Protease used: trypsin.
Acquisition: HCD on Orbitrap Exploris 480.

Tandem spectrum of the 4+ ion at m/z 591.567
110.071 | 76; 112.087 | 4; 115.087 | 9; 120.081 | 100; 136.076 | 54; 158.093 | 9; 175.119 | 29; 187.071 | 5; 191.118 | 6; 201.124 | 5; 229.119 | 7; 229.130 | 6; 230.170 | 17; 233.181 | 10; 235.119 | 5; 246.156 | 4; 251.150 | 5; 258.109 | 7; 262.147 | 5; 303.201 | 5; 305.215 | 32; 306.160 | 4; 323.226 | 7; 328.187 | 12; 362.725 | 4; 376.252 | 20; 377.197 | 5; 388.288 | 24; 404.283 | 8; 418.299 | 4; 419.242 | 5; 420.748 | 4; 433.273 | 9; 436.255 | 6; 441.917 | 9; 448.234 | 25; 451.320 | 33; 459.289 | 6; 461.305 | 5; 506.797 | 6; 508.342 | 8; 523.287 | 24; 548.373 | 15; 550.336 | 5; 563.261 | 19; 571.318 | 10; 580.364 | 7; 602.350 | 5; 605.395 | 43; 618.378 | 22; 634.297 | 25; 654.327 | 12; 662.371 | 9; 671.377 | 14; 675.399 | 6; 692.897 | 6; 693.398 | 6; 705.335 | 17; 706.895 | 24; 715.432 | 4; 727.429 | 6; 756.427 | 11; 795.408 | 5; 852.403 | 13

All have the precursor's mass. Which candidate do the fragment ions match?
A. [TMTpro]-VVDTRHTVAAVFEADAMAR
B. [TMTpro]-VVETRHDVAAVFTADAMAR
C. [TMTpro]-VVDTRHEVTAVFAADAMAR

[TMTpro]-VVDTRHEVTAVFAADAMAR (C). Counting the matched b and y ions gives 10 for A, 8 for B and 15 for C.

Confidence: firm, 99%
Peak annotations:
imm H	110.071
imm R-NH3	112.087
imm F	120.081
y1-NH3	158.093
y1	175.119
internal AD	187.071
internal VT	201.124
internal EV	229.119
y2-NH3	229.130
y2	246.156
internal AAD	258.109
intact tag	305.215
y3	377.197
b1	404.283
y4	448.234
b6²⁺	506.797
y5	563.261
b7²⁺	571.318
b3	618.378
y6	634.297
b9-H2O²⁺	662.371
b9²⁺	671.377
y7	705.335
b10²⁺	706.895
b11²⁺	756.427
y8	852.403